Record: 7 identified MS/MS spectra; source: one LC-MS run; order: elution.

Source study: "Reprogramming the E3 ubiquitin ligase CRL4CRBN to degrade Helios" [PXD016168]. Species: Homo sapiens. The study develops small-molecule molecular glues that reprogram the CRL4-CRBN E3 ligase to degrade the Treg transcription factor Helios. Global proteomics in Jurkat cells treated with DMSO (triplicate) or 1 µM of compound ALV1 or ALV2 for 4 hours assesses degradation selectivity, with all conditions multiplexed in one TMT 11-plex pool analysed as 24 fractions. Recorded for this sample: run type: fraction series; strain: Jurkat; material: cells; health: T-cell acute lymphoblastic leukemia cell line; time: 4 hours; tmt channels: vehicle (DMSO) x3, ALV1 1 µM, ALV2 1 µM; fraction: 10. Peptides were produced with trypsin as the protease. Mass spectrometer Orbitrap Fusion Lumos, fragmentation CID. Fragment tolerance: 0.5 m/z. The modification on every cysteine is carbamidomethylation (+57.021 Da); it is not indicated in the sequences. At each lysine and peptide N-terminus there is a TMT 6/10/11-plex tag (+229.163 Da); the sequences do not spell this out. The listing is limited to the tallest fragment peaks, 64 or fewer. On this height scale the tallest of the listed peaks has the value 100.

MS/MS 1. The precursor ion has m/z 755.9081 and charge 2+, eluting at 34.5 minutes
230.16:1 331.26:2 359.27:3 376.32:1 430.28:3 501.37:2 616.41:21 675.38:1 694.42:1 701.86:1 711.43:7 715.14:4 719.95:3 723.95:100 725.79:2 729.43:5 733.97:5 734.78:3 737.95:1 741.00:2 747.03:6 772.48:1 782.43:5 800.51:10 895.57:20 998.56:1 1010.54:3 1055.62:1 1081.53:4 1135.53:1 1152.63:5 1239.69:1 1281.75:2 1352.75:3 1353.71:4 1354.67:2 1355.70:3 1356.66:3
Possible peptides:
1. EAADLAPTGPSPR (confidence 0.90)
Modifications: only the fixed ones
Formula: C62[13C]4H108N17[15N]O22
Bonds covered: 8 of 12
Marked peaks:
230.16 1 none
331.26 2 a1
359.27 3 none
376.32 1 none
430.28 3 b2
501.37 2 b3
616.41 21 b4
675.38 1 none
694.42 1 none
701.86 1 none
711.43 7 none
715.14 4 none
719.95 3 none
723.95 100 none
725.79 2 none
729.43 5 b5
733.97 5 none
734.78 3 none
737.95 1 none
741.00 2 none
747.03 6 prec-H2O 2+
772.48 1 none
782.43 5 none
800.51 10 b6
895.57 20 y9
998.56 1 b8
1010.54 3 y10
1055.62 1 b9
1081.53 4 y11
1135.53 1 none
1152.63 5 none
1239.69 1 b11
1281.75 2 none
1352.75 3 none
1353.71 4 none
1354.67 2 none
1355.70 3 none
1356.66 3 none

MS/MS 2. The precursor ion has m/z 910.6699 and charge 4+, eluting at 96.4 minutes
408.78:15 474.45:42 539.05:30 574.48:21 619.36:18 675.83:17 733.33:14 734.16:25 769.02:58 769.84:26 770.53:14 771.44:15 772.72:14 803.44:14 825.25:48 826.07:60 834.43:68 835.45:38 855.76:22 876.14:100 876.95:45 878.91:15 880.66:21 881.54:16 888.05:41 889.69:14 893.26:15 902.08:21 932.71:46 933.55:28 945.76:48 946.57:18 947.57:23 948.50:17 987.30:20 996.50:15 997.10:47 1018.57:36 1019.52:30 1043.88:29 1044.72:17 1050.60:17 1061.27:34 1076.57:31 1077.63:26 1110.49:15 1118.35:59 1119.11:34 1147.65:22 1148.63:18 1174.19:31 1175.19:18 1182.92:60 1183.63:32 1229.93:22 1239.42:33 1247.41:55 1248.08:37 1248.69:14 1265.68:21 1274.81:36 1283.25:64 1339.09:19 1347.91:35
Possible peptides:
1. FNQSQLEAEENEQITIADNHYCSSGQGQGR (confidence 0.99)
Modifications: only the fixed ones
Formula: C147[13C]4H232N45[15N]O57S
Bonds covered: 15 of 29
Taxon: Homo sapiens
Marked peaks:
408.78 15 none
474.45 42 none
539.05 30 none
574.48 21 none
619.36 18 b3
675.83 17 y12 2+
733.33 14 y13 2+
734.16 25 none
769.02 58 y14 2+
769.84 26 none
770.53 14 none
771.44 15 none
772.72 14 none
803.44 14 none
825.25 48 y15 2+
826.07 60 none
834.43 68 b5
835.45 38 b5 13C
855.76 22 y23 3+
876.14 100 y16 2+
876.95 45 none
878.91 15 none
880.66 21 none
881.54 16 none
888.05 41 none
889.69 14 none
893.26 15 none
902.08 21 none
932.71 46 y17 2+
933.55 28 none
945.76 48 none
946.57 18 none
947.57 23 b6
948.50 17 b6 13C
987.30 20 none
996.50 15 none
997.10 47 none
1018.57 36 none
1019.52 30 none
1043.88 29 none
1044.72 17 none
1050.60 17 y28 3+
1061.27 34 y19 2+
1076.57 31 b7
1077.63 26 b7 13C
1110.49 15 none
1118.35 59 y20 2+
1119.11 34 none
1147.65 22 b8
1148.63 18 b8 13C
1174.19 31 none
1175.19 18 none
1182.92 60 y21 2+
1183.63 32 none
1229.93 22 none
1239.42 33 none
1247.41 55 y22 2+
1248.08 37 none
1248.69 14 a9
1265.68 21 none
1274.81 36 none
1283.25 64 none
1339.09 19 none
1347.91 35 none

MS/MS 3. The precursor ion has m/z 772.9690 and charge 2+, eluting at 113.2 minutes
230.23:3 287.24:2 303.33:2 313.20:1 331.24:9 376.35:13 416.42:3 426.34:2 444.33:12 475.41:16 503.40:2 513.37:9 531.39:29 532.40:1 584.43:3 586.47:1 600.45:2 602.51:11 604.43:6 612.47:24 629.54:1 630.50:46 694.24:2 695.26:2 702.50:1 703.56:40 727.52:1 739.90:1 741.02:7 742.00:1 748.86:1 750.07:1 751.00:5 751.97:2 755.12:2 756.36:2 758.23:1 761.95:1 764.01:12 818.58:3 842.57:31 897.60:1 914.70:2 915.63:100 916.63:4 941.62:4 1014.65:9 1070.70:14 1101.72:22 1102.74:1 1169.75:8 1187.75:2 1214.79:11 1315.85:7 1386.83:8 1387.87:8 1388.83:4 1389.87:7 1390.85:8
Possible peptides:
1. TISVPDVEVK (confidence 0.99)
Modifications: only the fixed ones
Formula: C64[13C]8H123N13[15N]2O21
Bonds covered: 9 of 9
Taxon: Homo sapiens
Marked peaks:
230.23 3 none
287.24 2 none
303.33 2 a1
313.20 1 none
331.24 9 b1
376.35 13 y1
416.42 3 a2
426.34 2 b2-H2O
444.33 12 b2
475.41 16 y2
503.40 2 a3
513.37 9 b3-H2O
531.39 29 b3
532.40 1 b3 13C
584.43 3 none
586.47 1 none
600.45 2 none
602.51 11 a4
604.43 6 y3
612.47 24 b4-H2O
629.54 1 none
630.50 46 b4
694.24 2 none
695.26 2 none
702.50 1 none
703.56 40 y4
727.52 1 b5
739.90 1 none
741.02 7 none
742.00 1 none
748.86 1 none
750.07 1 none
751.00 5 none
751.97 2 none
755.12 2 none
756.36 2 none
758.23 1 none
761.95 1 none
764.01 12 prec-H2O 2+
818.58 3 y5
842.57 31 b6
897.60 1 y6-H2O
914.70 2 none
915.63 100 y6
916.63 4 y6 13C
941.62 4 b7
1014.65 9 y7
1070.70 14 b8
1101.72 22 y8
1102.74 1 y8 13C
1169.75 8 b9
1187.75 2 none
1214.79 11 y9
1315.85 7 none
1386.83 8 none
1387.87 8 none
1388.83 4 none
1389.87 7 none
1390.85 8 none

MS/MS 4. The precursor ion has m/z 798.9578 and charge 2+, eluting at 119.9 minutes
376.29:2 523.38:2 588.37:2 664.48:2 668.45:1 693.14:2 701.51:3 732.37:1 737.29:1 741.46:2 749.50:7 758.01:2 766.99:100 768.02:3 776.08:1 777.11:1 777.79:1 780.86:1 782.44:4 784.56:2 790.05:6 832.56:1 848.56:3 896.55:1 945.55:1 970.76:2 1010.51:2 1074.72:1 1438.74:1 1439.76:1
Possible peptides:
1. GTLSLM[+15.9949]PEFK (confidence 0.90)
Modifications: oxidation on M6
Formula: C67[13C]8H123N13[15N]2O20S
Bonds covered: 6 of 9
Taxon: Homo sapiens
Marked peaks:
376.29 2 y1
523.38 2 y2
588.37 2 b4
664.48 2 none
668.45 1 none
693.14 2 none
701.51 3 b5
732.37 1 none
737.29 1 none
741.46 2 none
749.50 7 y4
758.01 2 none
766.99 100 none
768.02 3 none
776.08 1 none
777.11 1 none
777.79 1 none
780.86 1 none
782.44 4 none
784.56 2 none
790.05 6 prec-H2O 2+
832.56 1 none
848.56 3 b6
896.55 1 none
945.55 1 b7
970.76 2 none
1010.51 2 none
1074.72 1 none
1438.74 1 none
1439.76 1 none

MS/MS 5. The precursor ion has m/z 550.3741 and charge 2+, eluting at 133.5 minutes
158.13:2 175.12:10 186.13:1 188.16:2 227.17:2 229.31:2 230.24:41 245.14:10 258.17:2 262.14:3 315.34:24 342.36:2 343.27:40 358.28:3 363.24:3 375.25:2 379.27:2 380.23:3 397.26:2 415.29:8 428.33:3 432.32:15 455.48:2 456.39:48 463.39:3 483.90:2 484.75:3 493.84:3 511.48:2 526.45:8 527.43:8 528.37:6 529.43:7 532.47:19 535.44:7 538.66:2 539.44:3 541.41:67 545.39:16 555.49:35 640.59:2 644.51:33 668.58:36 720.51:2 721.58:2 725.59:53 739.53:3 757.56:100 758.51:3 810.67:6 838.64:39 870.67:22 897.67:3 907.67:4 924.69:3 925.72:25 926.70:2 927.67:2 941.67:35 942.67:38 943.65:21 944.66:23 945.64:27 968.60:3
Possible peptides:
1. ILVIGLSR (confidence 0.99)
Modifications: only the fixed ones
Formula: C48[13C]4H95N12[15N]O12
Bonds covered: 7 of 7
Taxon: Homo sapiens
Marked peaks:
158.13 2 none
175.12 10 y1
186.13 1 none
188.16 2 none
227.17 2 none
229.31 2 none
230.24 41 none
245.14 10 y2-NH3
258.17 2 none
262.14 3 y2
315.34 24 a1
342.36 2 none
343.27 40 b1
358.28 3 y3-NH3
363.24 3 none
375.25 2 y3
379.27 2 y7 2+
380.23 3 none
397.26 2 none
415.29 8 y4-NH3
428.33 3 a2
432.32 15 y4
455.48 2 none
456.39 48 b2
463.39 3 none
483.90 2 none
484.75 3 none
493.84 3 none
511.48 2 none
526.45 8 none
527.43 8 none
528.37 6 none
529.43 7 none
532.47 19 none
535.44 7 none
538.66 2 none
539.44 3 none
541.41 67 prec-H2O 2+
545.39 16 y5
555.49 35 b3
640.59 2 none
644.51 33 y6
668.58 36 b4
720.51 2 none
721.58 2 none
725.59 53 b5
739.53 3 y7-H2O
757.56 100 y7
758.51 3 y7 13C
810.67 6 a6
838.64 39 b6
870.67 22 none
897.67 3 a7
907.67 4 b7-H2O
924.69 3 none
925.72 25 b7
926.70 2 b7 13C
927.67 2 none
941.67 35 none
942.67 38 none
943.65 21 none
944.66 23 none
945.64 27 none
968.60 3 none

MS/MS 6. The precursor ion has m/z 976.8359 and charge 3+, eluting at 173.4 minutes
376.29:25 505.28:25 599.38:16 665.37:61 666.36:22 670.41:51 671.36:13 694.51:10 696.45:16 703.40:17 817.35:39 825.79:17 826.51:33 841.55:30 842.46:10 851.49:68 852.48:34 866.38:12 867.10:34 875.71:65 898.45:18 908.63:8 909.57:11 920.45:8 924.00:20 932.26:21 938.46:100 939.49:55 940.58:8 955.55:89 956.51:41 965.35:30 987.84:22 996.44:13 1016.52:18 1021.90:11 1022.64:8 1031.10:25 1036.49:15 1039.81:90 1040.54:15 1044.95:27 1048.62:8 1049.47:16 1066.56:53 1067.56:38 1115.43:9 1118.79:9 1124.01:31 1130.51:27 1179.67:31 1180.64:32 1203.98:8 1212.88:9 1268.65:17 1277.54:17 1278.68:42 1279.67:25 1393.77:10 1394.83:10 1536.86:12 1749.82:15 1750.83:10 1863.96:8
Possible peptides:
1. QQLAGNGGPPEGSLDVLQSWCEK (confidence 0.99)
Modifications: only the fixed ones
Formula: C121[13C]8H204N32[15N]2O41S
Bonds covered: 13 of 22
Marked peaks:
376.29 25 y1
505.28 25 y2
599.38 16 b3
665.37 61 y3
666.36 22 y3 13C
670.41 51 b4
671.36 13 b4 13C
694.51 10 none
696.45 16 none
703.40 17 none
817.35 39 none
825.79 17 y12 2+ or b15 2+
826.51 33 none
841.55 30 b6
842.46 10 b6 13C
851.49 68 y4
852.48 34 y4 13C
866.38 12 b16-H2O 2+
867.10 34 none
875.71 65 b16 2+
898.45 18 b7
908.63 8 none
909.57 11 none
920.45 8 y5-H2O
924.00 20 none
932.26 21 b17 2+
938.46 100 y5
939.49 55 y5 13C
940.58 8 none
955.55 89 b8
956.51 41 b8 13C
965.35 30 none
987.84 22 y15 2+
996.44 13 b18 2+
1016.52 18 none
1021.90 11 none
1022.64 8 none
1031.10 25 none
1036.49 15 none
1039.81 90 b19 2+
1040.54 15 none
1044.95 27 y17 2+
1048.62 8 y6-H2O
1049.47 16 y6-NH3
1066.56 53 y6
1067.56 38 y6 13C
1115.43 9 none
1118.79 9 none
1124.01 31 none
1130.51 27 y19 2+
1179.67 31 y7
1180.64 32 none
1203.98 8 none
1212.88 9 b21 2+
1268.65 17 none
1277.54 17 none
1278.68 42 y8 or b11
1279.67 25 none
1393.77 10 y9
1394.83 10 none
1536.86 12 none
1749.82 15 b16
1750.83 10 b16 13C
1863.96 8 none

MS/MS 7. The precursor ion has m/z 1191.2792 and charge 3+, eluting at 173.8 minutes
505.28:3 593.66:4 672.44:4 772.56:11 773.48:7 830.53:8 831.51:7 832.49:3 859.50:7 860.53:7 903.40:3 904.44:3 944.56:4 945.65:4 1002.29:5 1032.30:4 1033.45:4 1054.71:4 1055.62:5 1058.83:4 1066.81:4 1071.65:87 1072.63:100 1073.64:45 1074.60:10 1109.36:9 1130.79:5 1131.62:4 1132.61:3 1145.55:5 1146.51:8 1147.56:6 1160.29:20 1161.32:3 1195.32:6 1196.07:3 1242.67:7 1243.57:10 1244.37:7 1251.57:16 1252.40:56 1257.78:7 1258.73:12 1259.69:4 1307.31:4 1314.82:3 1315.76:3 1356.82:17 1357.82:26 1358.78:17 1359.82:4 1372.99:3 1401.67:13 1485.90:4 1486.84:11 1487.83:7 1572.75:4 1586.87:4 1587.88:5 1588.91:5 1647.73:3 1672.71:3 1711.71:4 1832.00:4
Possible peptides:
1. VLSSTINNQAVETDEGIEEEIPDSPGIEK (confidence 0.90)
Modifications: only the fixed ones
Formula: C147[13C]8H253N35[15N]2O58
Bonds covered: 10 of 28
Taxon: Homo sapiens
Marked peaks:
505.28 3 y2
593.66 4 none
672.44 4 none
772.56 11 y5
773.48 7 none
830.53 8 b6
831.51 7 none
832.49 3 none
859.50 7 y6
860.53 7 none
903.40 3 none
904.44 3 none
944.56 4 none
945.65 4 none
1002.29 5 none
1032.30 4 none
1033.45 4 none
1054.71 4 y8-NH3
1055.62 5 none
1058.83 4 none
1066.81 4 none
1071.65 87 y8
1072.63 100 none
1073.64 45 none
1074.60 10 none
1109.36 9 none
1130.79 5 none
1131.62 4 none
1132.61 3 none
1145.55 5 none
1146.51 8 none
1147.56 6 none
1160.29 20 none
1161.32 3 none
1195.32 6 none
1196.07 3 none
1242.67 7 none
1243.57 10 none
1244.37 7 none
1251.57 16 b21 2+
1252.40 56 none
1257.78 7 b10
1258.73 12 none
1259.69 4 none
1307.31 4 none
1314.82 3 y22 2+
1315.76 3 none
1356.82 17 b11
1357.82 26 none
1358.78 17 none
1359.82 4 none
1372.99 3 none
1401.67 13 none
1485.90 4 b12
1486.84 11 none
1487.83 7 none
1572.75 4 none
1586.87 4 b13
1587.88 5 none
1588.91 5 none
1647.73 3 none
1672.71 3 none
1711.71 4 none
1832.00 4 none